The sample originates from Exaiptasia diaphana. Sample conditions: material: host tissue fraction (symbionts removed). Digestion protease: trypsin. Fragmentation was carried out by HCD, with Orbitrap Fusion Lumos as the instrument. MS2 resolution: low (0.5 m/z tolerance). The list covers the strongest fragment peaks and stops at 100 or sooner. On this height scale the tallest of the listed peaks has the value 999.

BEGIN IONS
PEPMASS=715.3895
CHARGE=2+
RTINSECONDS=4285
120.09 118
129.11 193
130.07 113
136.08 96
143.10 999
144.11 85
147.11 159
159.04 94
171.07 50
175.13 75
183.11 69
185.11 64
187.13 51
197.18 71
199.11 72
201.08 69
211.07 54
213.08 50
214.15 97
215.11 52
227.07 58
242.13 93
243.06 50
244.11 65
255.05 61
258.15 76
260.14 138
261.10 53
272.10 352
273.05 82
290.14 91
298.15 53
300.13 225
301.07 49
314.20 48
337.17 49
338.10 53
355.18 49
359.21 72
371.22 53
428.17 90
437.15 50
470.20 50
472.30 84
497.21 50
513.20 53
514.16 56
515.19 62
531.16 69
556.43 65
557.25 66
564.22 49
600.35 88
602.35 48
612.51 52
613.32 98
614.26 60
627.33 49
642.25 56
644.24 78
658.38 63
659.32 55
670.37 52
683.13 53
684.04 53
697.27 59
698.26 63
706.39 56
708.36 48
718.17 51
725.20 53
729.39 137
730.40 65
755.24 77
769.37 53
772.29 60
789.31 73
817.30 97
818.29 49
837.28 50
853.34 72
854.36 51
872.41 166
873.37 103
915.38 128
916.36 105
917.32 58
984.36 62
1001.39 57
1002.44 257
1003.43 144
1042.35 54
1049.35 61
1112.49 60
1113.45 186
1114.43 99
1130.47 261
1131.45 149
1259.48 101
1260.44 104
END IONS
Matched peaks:
129.11 → y1-H2O+
143.10 → a1+
147.11 → y1+
159.04 → W immonium
171.07 → b1+
242.13 → y2-H2O+
260.14 → y2+
272.10 → a2+
300.13 → b2+
359.21 → y3+
428.17 → b3+
472.30 → y4+
497.21 → b4-H2O+
515.19 → b4+
600.35 → y5+
729.39 → y6+
730.40 → y6+ M+1
915.38 → y7+
1002.44 → y8+
1003.43 → y8+ M+1
1112.49 → y9-H2O+
1113.45 → y9-NH3+
1114.43 → y9-NH3+ M+1
1130.47 → y9+
1131.45 → y9+ M+1
1259.48 → y10+
First choice: (cam)-LEQSWEQLVIK, probability 0.75; LE(cam)QSWEQLVIK, probability 0.10
The fragments leave the site open.
From protein: Spectrin alpha chain (A0A913XIN2)
Organism: Exaiptasia diaphana
Neutral mass: 1428.764 Da